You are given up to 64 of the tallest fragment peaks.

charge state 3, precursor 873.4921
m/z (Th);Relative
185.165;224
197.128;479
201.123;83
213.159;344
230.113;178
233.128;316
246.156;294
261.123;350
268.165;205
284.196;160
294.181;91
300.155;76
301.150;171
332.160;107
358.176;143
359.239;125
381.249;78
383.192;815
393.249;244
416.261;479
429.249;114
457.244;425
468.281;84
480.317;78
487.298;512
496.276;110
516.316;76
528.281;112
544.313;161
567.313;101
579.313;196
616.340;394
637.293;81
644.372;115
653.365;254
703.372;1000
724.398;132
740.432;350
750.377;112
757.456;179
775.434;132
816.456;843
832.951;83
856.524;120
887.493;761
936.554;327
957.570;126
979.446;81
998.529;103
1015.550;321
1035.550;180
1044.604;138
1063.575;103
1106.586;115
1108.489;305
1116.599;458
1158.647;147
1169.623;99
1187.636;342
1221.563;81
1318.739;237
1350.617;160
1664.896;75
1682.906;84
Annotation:
246.156 y2
359.239 y3
416.261 y4
487.298 y5
616.340 y6
703.372 y7
816.456 y8
887.493 y9
1015.550 y10
1116.599 y11
1187.636 y12
1682.906 y17
213.159 b2
284.196 b3
381.249 b4
544.313 b5
740.432 b7
936.554 b9
1318.739 b13
998.529 y10-17
1169.623 y12-18
1664.896 y17-18
832.951 y17-18^2+
185.165 a2
516.316 a5
197.128 internal PV
201.123 internal LS
230.113 internal TQ
233.128 internal PY-28
261.123 internal PY
268.165 internal PVA
294.181 internal PVP
300.155 internal ADI
301.150 internal ATQ
332.160 internal APY
358.176 internal PYP
383.192 internal PVAD
393.249 internal PVPV
457.244 internal PYPV
496.276 internal PVADI
567.313 internal PVADIA
579.313 internal PVPVAD
653.365 internal PYPVPV
What it could be:
  VIAPYPVPVPVADIATQALSEAGLAR (confident)
Formula: C120H196N30O35
Precursor mass error: +2.5 ppm
Bond coverage: 18 of 25
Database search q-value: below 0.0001
Taxon: Aliivibrio salmonicida
Residues the ladder does not order: V1-I2, P6-V7, P8-V9, P10-D13, A25-R26

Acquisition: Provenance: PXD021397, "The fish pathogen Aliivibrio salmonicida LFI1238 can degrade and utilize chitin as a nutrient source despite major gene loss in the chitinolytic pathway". Source species: Aliivibrio salmonicida LFI1238. The sample: strain: LFI1238; medium: minimal medium with 1% beta-chitin as sole carbon source; time: mid-exponential phase. Proteolysis was carried out with trypsin. MS instrument: Q Exactive | fragmentation: HCD.